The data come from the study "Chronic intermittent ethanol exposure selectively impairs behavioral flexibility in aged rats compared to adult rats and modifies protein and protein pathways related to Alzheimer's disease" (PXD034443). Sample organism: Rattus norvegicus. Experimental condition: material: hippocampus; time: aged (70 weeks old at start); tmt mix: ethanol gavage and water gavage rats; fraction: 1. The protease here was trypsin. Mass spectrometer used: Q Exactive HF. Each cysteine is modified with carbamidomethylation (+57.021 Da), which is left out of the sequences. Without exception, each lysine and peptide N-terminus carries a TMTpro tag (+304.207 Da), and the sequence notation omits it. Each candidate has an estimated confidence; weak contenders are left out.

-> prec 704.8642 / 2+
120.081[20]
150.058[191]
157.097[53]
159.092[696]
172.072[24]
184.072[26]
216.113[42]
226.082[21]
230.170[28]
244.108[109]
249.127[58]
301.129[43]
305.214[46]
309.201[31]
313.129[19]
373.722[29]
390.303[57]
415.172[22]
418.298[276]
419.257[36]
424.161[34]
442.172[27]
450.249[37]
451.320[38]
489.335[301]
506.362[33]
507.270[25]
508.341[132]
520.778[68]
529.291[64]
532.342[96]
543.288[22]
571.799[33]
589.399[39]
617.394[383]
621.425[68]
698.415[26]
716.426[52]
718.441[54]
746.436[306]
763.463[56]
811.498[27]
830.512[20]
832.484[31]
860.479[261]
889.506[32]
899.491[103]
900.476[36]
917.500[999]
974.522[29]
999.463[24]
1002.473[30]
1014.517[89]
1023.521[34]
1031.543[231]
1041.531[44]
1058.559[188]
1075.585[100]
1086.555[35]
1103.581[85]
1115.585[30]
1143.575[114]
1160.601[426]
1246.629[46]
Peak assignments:
150.058  y1
157.097  internal GV
159.092  Imm-W
172.072  internal NG
216.113  internal GW-CO
244.108  internal GW
249.127  y2
301.129  internal GWG
305.214  whole tag
390.303  a1
415.172  internal NGWG
418.298  b1
489.335  b2
589.399  a3
617.394  b3
718.441  a4
746.436  b4
832.484  a5
860.479  b5
889.506  a6
899.491  b6-H2O
900.476  b6-NH3
917.500  b6
1075.585  a7
1086.555  b7-NH3
1103.581  b7
1143.575  b8-NH3
1160.601  b8
Assignment: LAQENGWGVM (prob. 0.99)
Chemical formula: C56[13C]7H98N14[15N]2O18S
Calculated mass: 1407.7141 Da
Precursor error: -0.2 ppm
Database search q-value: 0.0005
Protein match: Gamma-enolase (Eno2, P07323)
Organism: Rattus norvegicus
Precursor neutral mass: 1407.714 Da
Peptide ends: one end was not made by the enzyme